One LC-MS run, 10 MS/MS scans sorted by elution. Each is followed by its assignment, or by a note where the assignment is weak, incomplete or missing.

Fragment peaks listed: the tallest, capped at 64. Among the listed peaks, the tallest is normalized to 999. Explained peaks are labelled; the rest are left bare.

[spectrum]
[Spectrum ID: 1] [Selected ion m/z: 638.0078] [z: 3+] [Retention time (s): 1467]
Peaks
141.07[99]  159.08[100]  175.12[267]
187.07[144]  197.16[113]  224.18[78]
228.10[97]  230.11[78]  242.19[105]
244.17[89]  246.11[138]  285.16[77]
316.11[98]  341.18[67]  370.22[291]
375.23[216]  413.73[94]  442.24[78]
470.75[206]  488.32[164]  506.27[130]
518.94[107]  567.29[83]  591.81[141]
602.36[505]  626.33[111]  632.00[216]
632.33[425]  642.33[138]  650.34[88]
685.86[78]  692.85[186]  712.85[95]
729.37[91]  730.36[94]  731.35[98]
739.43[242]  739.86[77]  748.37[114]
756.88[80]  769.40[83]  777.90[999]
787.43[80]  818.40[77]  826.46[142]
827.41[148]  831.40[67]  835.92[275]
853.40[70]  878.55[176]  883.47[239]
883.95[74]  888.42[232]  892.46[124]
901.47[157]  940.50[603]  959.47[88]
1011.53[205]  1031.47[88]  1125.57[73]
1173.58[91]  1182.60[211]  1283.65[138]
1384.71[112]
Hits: none found

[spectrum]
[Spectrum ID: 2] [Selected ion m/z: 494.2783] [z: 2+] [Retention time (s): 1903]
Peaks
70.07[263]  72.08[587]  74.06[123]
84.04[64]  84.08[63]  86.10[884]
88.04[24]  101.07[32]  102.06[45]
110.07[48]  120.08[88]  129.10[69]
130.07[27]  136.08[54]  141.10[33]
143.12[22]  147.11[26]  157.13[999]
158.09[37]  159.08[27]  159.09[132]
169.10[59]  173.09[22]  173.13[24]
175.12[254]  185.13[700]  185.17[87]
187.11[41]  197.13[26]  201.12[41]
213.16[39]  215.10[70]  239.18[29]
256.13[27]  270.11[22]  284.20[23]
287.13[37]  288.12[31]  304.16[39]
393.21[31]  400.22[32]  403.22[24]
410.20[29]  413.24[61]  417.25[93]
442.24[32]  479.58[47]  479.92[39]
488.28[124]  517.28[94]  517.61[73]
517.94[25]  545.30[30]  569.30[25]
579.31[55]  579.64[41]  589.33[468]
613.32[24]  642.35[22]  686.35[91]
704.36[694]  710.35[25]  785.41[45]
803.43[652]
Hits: no peptide assigned

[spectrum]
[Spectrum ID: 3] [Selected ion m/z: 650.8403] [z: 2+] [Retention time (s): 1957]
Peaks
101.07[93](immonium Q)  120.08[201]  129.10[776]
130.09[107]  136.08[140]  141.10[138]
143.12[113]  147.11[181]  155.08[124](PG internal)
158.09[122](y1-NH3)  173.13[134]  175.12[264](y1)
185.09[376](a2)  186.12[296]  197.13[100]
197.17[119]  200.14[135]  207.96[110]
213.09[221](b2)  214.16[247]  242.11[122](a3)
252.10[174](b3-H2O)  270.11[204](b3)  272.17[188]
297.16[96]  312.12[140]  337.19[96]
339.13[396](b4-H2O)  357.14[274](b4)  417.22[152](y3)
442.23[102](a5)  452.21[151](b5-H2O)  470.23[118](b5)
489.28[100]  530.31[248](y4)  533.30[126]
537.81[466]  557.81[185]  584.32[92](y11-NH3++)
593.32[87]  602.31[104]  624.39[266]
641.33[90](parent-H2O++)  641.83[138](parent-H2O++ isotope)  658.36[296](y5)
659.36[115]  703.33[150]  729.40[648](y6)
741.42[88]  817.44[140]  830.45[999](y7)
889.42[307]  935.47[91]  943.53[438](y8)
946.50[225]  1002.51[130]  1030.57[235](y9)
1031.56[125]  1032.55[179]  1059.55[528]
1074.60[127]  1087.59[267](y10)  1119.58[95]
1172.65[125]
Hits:
#1 DPGSLTAQLNQR at M+1 | high, 99%
Matched intensity: 47%

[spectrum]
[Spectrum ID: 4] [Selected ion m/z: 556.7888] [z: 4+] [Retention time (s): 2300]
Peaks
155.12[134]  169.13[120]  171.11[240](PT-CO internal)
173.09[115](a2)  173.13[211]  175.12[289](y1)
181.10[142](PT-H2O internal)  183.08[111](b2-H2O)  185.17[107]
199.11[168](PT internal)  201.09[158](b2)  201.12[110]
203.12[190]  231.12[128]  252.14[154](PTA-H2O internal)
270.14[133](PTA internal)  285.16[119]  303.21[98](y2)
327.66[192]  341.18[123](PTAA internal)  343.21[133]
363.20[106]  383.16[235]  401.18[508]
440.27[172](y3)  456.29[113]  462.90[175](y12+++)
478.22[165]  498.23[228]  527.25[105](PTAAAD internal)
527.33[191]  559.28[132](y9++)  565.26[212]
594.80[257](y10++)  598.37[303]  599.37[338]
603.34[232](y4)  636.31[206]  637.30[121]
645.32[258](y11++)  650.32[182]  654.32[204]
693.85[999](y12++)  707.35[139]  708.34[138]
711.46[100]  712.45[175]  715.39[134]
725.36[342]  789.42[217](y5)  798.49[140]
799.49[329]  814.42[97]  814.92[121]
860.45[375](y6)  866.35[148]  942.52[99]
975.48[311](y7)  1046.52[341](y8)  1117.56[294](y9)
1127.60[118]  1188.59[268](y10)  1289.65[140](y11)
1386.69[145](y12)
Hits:
#1 Q(+0.98)AGNPVGVLPTAAADAWYHKR at M+1 | low, 55%
#2 QAGN(+0.98)PVGVLPTAAADAWYHKR at M+1 | very low, 30%

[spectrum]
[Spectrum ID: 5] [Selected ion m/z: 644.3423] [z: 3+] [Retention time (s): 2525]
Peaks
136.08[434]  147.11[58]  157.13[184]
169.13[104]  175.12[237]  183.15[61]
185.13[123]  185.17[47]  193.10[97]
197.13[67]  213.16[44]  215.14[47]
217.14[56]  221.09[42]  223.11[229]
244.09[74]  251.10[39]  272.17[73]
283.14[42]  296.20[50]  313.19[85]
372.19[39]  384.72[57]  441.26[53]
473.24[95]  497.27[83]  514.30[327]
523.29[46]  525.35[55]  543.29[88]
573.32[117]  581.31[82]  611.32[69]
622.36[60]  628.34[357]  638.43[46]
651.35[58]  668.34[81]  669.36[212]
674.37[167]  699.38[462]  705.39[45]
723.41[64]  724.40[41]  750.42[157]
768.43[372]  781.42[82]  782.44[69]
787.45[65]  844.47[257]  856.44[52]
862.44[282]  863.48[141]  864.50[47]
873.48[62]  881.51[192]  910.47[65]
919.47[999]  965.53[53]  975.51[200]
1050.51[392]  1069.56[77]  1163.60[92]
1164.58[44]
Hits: not identified

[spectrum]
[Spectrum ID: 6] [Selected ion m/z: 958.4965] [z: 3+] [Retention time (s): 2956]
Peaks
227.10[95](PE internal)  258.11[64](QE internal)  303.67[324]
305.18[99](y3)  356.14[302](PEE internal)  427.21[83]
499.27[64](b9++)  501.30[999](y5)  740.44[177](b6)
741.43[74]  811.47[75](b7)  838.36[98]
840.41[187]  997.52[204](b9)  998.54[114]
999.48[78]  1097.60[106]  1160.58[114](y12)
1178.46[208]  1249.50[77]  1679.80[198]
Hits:
#1 (+43.01)-VKQELVAEGVVPEEYGGDSPFVPVSAK | very low, 30%
#2 VK(+43.01)QELVAEGVVPEEYGGDSPFVPVSAK | very low, 5%
The site of the modification is ambiguous.

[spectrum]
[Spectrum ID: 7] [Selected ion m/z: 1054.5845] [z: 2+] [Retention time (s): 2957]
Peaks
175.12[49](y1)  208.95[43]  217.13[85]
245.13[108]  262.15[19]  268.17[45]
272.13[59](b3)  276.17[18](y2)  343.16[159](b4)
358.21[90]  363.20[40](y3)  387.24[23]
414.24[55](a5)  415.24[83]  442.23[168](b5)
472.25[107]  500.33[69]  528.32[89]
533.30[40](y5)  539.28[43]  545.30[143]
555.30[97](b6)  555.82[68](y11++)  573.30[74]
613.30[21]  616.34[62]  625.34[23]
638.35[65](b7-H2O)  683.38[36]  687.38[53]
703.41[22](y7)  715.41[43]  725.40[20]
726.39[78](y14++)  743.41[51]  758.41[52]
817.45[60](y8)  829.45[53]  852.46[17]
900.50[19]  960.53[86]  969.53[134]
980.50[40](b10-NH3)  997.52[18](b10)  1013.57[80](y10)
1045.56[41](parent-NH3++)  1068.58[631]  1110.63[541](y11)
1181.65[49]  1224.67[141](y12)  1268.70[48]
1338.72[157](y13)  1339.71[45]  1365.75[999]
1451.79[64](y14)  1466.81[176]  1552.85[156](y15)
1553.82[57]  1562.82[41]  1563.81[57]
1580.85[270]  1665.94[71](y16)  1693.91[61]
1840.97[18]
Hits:
#1 DGVAVITLNNPPVNGLGLSTR at M+1 | fairly high, 95%
Matched intensity: 36%

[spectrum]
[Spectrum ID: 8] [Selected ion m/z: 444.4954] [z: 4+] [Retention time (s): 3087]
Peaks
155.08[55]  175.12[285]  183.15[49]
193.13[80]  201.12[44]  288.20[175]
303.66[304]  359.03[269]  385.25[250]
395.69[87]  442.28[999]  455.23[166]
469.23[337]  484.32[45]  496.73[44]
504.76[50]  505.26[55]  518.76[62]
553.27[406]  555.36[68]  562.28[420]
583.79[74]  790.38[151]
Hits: no confident match

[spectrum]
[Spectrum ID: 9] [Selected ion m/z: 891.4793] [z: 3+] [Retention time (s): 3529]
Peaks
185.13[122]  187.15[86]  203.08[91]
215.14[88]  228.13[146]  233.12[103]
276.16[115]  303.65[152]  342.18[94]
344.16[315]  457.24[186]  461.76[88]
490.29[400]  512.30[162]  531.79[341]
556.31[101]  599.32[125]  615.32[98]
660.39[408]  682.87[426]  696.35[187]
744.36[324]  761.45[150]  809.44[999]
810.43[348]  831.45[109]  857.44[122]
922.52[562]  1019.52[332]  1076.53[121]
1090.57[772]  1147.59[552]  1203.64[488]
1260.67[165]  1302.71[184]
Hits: unidentified

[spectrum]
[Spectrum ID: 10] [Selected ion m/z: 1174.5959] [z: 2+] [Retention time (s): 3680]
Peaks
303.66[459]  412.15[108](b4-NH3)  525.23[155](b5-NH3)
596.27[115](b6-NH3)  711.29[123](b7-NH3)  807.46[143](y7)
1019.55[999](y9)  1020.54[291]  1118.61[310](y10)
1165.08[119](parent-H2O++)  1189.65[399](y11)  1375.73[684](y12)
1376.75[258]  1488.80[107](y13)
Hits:
#1 QQGDLADMIWAVPDVIAYVSR at M+1 | medium, 80%

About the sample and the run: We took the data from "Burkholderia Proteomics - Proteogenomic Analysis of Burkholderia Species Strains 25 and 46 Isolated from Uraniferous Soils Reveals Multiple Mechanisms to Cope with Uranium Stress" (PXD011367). Organism of origin: Burkholderia sp. H5.7(2011). Sample conditions: strain: SRS-46; genome: SAMN08567954; material: cells; treatment: untreated (no uranium); dose: 0 µM uranium; time: 1 day; medium: 4 M medium with 0.04% yeast extract. Digested with trypsin. Acquired on Q Exactive.